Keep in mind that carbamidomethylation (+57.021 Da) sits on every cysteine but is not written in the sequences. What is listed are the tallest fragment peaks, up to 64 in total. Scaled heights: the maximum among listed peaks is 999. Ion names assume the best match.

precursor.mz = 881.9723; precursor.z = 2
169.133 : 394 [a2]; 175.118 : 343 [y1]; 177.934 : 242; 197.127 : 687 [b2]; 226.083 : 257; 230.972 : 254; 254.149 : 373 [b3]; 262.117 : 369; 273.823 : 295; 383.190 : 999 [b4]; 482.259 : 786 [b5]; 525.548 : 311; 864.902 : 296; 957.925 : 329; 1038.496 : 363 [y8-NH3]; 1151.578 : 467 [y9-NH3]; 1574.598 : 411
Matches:
- (+26)-VAGEVLIAFETEFRR [possible, 40%]
Neutral mass: 1761.930 Da

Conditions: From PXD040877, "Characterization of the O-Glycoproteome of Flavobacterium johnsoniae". Species: Flavobacterium johnsoniae UW101. Sample conditions: strain: UW101; material: soluble fraction; extract: SDS-PAGE gel bands, trypsin digest. Digestion: trypsin. Spectra from Orbitrap Fusion Lumos.